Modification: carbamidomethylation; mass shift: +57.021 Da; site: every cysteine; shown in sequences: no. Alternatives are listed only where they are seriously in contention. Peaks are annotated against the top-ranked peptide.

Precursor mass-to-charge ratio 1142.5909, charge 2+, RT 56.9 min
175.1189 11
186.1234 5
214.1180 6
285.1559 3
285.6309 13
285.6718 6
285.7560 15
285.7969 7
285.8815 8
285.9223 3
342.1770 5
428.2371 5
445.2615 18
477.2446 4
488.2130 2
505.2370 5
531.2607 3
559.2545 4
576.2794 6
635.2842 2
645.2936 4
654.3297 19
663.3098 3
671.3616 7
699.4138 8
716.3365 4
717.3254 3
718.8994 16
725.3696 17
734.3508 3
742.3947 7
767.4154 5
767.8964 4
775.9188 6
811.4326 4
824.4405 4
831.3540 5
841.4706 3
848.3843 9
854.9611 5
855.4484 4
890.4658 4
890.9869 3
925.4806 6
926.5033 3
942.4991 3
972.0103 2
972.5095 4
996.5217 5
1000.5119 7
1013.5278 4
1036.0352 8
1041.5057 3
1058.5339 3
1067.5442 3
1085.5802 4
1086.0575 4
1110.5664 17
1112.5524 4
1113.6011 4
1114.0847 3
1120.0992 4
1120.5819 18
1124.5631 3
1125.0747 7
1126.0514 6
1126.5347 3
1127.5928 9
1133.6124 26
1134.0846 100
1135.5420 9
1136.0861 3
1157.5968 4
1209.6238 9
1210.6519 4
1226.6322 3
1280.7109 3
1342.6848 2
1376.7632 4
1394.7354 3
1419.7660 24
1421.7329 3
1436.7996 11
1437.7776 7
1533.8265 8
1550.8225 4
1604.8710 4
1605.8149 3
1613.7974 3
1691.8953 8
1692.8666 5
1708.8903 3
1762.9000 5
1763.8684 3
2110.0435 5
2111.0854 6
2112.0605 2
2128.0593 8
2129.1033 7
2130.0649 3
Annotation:
- y1+ +R, 175.12
- y3+ +NR, 445.26
- y5+ +PE, 671.36
- y6+ +A, 742.39
- y7+ +V, 841.47
- y8+ +T, 942.50
- y10+ +NA, 1127.59
- y13+ +PIV, 1436.80
- y13++, 718.90
- y14+ +N, 1550.82
- y14++, 775.92
- y15++ +A, 811.43
- y16+ +S, 1708.89
- y16++, 854.96
- y17++ +A, 890.47
- y18++ +Y, 972.01
- y19++ +G, 1000.51
- y20++ +A, 1036.04
- y21++ +V, 1085.58
- b2+ +NV, 214.12
- b3+ +A, 285.16
- b4+ +G, 342.18
- b5+ +Y, 505.24
- b6+ +A, 576.28
- b7+ +S, 663.31
- b8+ +A, 734.35
- b9+ +N, 848.38
- b11+ +PI, 1058.53
- b12+ +V, 1157.60
- b14+ +NA, 1342.68
- b17+ +TVA, 1613.80
- b21+, 2110.04
- y3-NH3+, 428.24
- y5-NH3+, 654.33
- y6-NH3+, 725.37
- y7-NH3+, 824.44
- y8-NH3+, 925.48
- y9-NH3+, 996.52
- y10-NH3+, 1110.57
- y11-NH3+, 1209.62
- y13-NH3+, 1419.77
- y14-NH3+, 1533.83
- y14-NH3++, 767.42
- y15-NH3+, 1604.87
- y16-NH3+, 1691.90
- y17-NH3+, 1762.90
- b5-NH3+, 488.21
- b6-NH3+, 559.25
- b7-H2O+, 645.29
- b8-H2O+, 716.34
- b8-NH3+, 717.33
- b9-NH3+, 831.35
- b11-NH3+, 1041.51
- b18-H2O+, 1692.87
- a2+, 186.12
- a5+, 477.24
- prec-NH3++, 1134.08
- y18++ iso1, 972.51
Best hit: NVAGYASANPIVNATVAPENRR
Match confidence: confident
PTMs: none | Calculated mass: 2283.1720 Da | Error: -2.1 ppm | Backbone bonds with an ion: 17 of 21 | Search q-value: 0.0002 | Order not shown by the fragments: P10-I11, N13-A14, P18-E19, N20-R21

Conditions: Organism(s): Segatella baroniae B14. Recorded for this sample: strain: B14; material: cells; medium: M2-B. The sample was digested using trypsin. Mass spectrometer: Q Exactive HF. Fragmentation method: HCD.